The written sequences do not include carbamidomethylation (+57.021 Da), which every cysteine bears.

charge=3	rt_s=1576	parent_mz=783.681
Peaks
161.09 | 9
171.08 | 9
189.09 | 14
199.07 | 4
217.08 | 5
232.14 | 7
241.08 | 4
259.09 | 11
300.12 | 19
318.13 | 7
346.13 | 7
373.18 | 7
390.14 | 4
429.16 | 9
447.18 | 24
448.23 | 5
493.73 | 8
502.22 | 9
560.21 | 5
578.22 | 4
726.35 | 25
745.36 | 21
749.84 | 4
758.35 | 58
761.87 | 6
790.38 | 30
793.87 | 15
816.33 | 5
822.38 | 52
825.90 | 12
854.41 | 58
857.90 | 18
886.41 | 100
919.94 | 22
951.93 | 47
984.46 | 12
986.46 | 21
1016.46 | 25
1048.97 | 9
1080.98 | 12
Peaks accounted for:
232.14	y2 +GR
745.36	y7
373.18	y7++
986.46	y10 +PGS
493.73	y10++
758.35	y14++
793.87	y15++ +A
822.38	y16++ +G
857.90	y17++ +A
886.41	y18++ +G
951.93	y19++ +M
1016.46	y20++ +E
1080.98	y21++ +E
189.09	b2 +TS
318.13	b3 +E
447.18	b4 +E
578.22	b5 +M
726.35	y14-CH4SO++
749.84	y14-NH3++
761.87	y15-CH4SO++
790.38	y16-CH4SO++
825.90	y17-CH4SO++
854.41	y18-CH4SO++
919.94	y19-CH4SO++
984.46	y20-CH4SO++
1048.97	y21-CH4SO++
171.08	b2-H2O
300.12	b3-H2O
429.16	b4-H2O
560.21	b5-H2O
816.33	b9-H2O
161.09	a2
199.07	int SE-H2O
217.08	int SE
241.08	int EE-H2O
259.09	int EE
346.13	int SEE
390.14	int EEM
Proposed peptide: TSEEMGAGAPM[Oxidation]REPGSPAESEGR (prob. 99%)
Mods: oxidation on M11 | Theoretical neutral mass: 2348.0009 Da | Explained intensity: 98% | Protein: Signal peptide peptidase-like 2B (SPPL2B, Q8TCT7) | Observed mass: 2348.021 Da

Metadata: The material is from Homo sapiens. Protein digestion was performed with trypsin. Ions fragmented via HCD.